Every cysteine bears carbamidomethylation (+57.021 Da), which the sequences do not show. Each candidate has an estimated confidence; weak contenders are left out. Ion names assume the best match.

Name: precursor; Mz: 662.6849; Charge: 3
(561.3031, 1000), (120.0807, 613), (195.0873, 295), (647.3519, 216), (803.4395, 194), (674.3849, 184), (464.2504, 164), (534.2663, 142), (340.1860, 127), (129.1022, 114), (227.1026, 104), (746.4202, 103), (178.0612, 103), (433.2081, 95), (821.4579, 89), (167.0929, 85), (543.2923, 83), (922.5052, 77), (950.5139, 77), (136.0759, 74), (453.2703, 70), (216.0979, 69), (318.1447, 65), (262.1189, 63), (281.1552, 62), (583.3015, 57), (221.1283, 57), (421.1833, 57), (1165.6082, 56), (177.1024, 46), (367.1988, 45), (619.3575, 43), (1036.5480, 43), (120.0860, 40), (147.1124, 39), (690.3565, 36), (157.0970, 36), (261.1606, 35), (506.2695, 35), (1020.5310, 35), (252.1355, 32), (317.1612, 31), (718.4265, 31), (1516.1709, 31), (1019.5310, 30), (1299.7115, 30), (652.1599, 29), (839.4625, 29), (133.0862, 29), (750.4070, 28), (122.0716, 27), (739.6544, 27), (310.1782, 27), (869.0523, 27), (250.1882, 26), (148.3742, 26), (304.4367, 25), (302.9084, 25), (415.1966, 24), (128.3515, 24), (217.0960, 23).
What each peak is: 147.1124 is y1 | 310.1782 is y2 | 367.1988 is y3 | 464.2504 is y4 | 561.3031 is y5 | 281.1552 is y5^2+ | 674.3849 is y6 | 821.4579 is y7 | 922.5052 is y8 | 1036.5480 is y9 | 195.0873 is b2 | 421.1833 is b4 | 534.2663 is b5 | 647.3519 is b6 | 746.4202 is b7 | 803.4395 is b8 | 950.5139 is b9 | 1165.6082 is b11 | 583.3015 is b11^2+ | 129.1022 is y1-H2O | 1019.5310 is y9-NH3 | 167.0929 is a2 | 506.2695 is a5 | 619.3575 is a6 | 718.4265 is a7 | 157.0970 is VG internal | 216.0979 is NT internal | 227.1026 is PE internal | 252.1355 is PPG internal | 261.1606 is FL internal | 262.1189 is FN internal | 318.1447 is PGY internal | 340.1860 is PEL internal | 415.1966 is PPGY internal | 453.2703 is PELI internal | 120.0807 is Imm-F | 136.0759 is Imm-Y | 1020.5310 is y9-NH3 iso1
Top candidate: GHPELIVGFNTFLPPGYK
Assignment confidence: 99%
PTMs: none; Precursor mass error: -4.1 ppm; Share of listed intensity explained: 84%; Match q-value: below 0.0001; Protein match: Paired amphipathic helix protein Sin3b (LOC113504319, A0A7E5WQC9); Location: 193-210

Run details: The sample was taken from Trichoplusia ni. Recorded for this sample: strain: High Five cells; material: purified recombinant human UBR4/KCMF1/CALM1 complex with copurified insect proteins; extract: HisTrap affinity and size-exclusion purification. Protein digestion was performed with trypsin. Instrument: Orbitrap Exploris 480 (fragmentation by HCD).